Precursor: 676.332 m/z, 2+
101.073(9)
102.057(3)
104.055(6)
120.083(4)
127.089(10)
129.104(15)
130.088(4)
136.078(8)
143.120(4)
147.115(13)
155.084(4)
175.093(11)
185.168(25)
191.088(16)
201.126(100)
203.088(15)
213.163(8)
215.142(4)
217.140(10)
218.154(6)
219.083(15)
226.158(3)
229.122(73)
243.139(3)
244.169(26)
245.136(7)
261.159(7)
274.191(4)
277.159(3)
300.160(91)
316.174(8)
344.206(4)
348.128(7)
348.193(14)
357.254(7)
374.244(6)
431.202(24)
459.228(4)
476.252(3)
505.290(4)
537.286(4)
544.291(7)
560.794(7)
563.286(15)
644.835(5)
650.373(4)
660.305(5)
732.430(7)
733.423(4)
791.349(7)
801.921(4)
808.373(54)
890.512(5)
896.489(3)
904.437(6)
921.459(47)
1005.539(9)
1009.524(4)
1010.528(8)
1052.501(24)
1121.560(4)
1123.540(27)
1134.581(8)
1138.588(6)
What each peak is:
m/z 147.12: y1
m/z 261.16: y2
m/z 348.19: y3
m/z 476.25: y4
m/z 563.29: y5
m/z 808.37: y7
m/z 921.46: y8
m/z 1052.50: y9
m/z 1123.54: y10
m/z 229.12: b2
m/z 300.16: b3
m/z 431.20: b4
m/z 544.29: b5
m/z 129.10: y1-H2O
m/z 130.09: y1-NH3
m/z 459.23: y4-NH3
m/z 660.31: y6-NH3
m/z 791.35: y7-NH3
m/z 904.44: y8-NH3
m/z 201.13: a2
m/z 175.09: AM-CO internal
m/z 203.09: AM internal
m/z 217.14: ML-CO internal
m/z 245.14: ML internal
m/z 316.17: IAM internal
m/z 101.07: immonium Q
m/z 104.06: immonium M
Shortlist:
1) DIAMLMNSQSNK (very strong)
Chemical formula: C54H94N16O20S2
Calculated mass: 1350.6272 Da
Explained intensity: 70%
Bond coverage: 9 of 11
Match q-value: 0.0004
Taxon: Brochothrix thermosphacta
Order not fixed by the main ion series: D1-I2, M6-N7

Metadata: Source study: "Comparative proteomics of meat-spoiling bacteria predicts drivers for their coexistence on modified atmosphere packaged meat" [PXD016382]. The sample: material: bacterial cells; medium: meat simulation medium; time: exponential growth phase. Digestion of the proteins employed trypsin. Measured on Q Exactive HF-X (HCD).